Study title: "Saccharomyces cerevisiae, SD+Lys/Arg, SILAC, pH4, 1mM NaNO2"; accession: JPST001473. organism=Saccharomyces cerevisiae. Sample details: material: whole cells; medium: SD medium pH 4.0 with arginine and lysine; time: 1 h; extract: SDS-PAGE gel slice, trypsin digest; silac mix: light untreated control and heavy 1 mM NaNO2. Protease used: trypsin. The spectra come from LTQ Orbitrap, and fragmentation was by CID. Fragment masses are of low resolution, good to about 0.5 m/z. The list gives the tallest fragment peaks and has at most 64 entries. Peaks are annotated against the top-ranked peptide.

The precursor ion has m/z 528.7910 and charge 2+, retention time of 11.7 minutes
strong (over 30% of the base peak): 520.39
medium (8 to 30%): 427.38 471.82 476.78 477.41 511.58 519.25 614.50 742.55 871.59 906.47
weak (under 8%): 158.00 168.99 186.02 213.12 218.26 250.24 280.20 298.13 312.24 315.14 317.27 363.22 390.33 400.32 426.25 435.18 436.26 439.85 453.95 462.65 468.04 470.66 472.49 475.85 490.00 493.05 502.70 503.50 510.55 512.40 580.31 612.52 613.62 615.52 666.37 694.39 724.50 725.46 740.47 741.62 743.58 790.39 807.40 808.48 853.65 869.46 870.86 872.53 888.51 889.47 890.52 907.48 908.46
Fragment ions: y4 477.41; y5 614.50; y6 742.55; y7 871.59; y7^2 436.26; y8^2 471.82; b2 186.02; b3 315.14; b5 580.31; b6 694.39; b7 807.40; b8 906.47; y6-18 724.50; y6-17 725.46; y7-18^2 427.38; b3-17 298.13; b4-17 426.25; b7-17 790.39; b8-17 889.47; y5 iso1 615.52; y6 iso1 743.58; b7 iso1 808.48; y7 iso1 872.53; b8-17 iso1 890.52; b8 iso1 907.48
Interpretation: NAEQHNLVK(+4.03) (99%)
Modifications: a SILAC label on K9 | Chemical formula: C44H69[2H]4N15O15 | Precursor mass error: +1.2 ppm | Intensity explained: 40% | Backbone bonds with an ion: 8 of 8 | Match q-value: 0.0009 | Protein match: Small ribosomal subunit protein uS10 (RPS20, P38701) | Residues: 44-52 | Species: Saccharomyces cerevisiae | Stretches of unproven order: none